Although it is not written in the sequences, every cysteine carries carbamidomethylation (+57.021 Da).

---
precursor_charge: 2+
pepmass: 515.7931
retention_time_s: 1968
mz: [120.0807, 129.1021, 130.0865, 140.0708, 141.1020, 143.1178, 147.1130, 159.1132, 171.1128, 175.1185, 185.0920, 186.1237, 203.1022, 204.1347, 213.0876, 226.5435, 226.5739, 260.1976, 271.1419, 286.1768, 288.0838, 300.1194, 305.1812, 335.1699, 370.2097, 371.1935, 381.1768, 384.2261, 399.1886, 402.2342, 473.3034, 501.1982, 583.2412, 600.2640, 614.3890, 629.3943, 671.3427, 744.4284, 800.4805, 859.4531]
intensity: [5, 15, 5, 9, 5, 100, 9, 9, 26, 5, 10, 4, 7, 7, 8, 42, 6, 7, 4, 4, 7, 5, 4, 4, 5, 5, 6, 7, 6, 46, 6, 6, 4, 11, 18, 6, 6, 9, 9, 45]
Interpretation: ETSVVLPTGK - 99%
Mods: none | Elemental formula: C45H79N11O16 | Intensity explained: 31% | Bond coverage: 6 of 9 | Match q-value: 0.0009 | Neutral mass: 1029.572 Da
Fragment matches: {"129.10": "y1-H2O", "130.09": "y1-NH3", "147.11": "y1", "186.12": "y2-H2O", "203.10": "a2", "204.13": "y2", "213.09": "b2-H2O", "286.18": "internal SVV", "300.12": "b3-H2O", "305.18": "y3", "384.23": "y4-H2O", "399.19": "b4-H2O", "402.23": "y4", "614.39": "y6", "800.48": "y8"}

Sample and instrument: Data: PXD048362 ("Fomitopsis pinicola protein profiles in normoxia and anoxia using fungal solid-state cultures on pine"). Derived from Fomitopsis pinicola. The digesting enzyme was trypsin. Mass spectrometer: Orbitrap Exploris 480.